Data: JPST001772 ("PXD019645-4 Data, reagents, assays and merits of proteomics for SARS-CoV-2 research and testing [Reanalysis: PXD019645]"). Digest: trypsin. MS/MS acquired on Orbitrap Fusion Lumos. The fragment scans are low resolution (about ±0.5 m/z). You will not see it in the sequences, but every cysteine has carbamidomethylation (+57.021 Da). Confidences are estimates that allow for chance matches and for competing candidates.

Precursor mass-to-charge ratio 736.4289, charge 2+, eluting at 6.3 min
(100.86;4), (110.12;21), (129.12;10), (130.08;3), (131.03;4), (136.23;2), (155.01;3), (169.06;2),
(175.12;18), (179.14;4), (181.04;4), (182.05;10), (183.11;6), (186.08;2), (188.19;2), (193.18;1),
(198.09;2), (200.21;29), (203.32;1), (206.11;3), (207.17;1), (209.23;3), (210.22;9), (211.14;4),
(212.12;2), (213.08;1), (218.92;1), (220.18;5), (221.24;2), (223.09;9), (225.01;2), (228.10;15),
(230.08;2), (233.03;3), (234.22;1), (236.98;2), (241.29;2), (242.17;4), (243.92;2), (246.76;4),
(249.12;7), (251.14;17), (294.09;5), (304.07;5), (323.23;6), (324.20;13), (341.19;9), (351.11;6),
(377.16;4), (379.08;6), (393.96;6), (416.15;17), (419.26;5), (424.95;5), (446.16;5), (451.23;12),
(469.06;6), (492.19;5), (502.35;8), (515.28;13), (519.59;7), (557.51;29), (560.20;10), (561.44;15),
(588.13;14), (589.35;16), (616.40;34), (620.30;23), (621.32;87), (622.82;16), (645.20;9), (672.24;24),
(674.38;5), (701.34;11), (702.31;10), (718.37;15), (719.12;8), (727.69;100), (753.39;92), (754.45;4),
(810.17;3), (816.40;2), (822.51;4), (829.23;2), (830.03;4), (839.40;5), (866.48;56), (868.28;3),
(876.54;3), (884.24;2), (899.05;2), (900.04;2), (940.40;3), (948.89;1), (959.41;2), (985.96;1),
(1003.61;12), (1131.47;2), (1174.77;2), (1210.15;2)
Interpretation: QVLQHLHTVQLR - near certain
Modified residues: none
Calculated mass: 1470.8419 Da
Precursor error: +0.9 ppm
Matched intensity: 55%
Backbone bonds with an ion: 9 of 11
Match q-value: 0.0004
Precursor neutral mass: 1470.843 Da
Residues the ladder does not order: Q1-V2, Q10-L11
Interpreted peaks: [(175.12, "y1+"), (416.15, "y3+"), (515.28, "y4+"), (616.40, "y5+"), (753.39, "y6+"), (377.16, "y6++"), (866.48, "y7+"), (1003.61, "y8+"), (502.35, "y8++"), (622.82, "y10++"), (228.10, "b2+"), (341.19, "b3+"), (557.51, "y9-H2O++"), (210.22, "b2-H2O+"), (323.23, "b3-H2O+"), (324.20, "b3-NH3+"), (451.23, "b4-H2O+"), (589.35, "b5-NH3+"), (701.34, "b6-H2O+"), (839.40, "b7-NH3+"), (940.40, "b8-NH3+"), (200.21, "a2+"), (727.69, "prec-H2O++"), (110.12, "immonium H"), (754.45, "y6+ M+1")]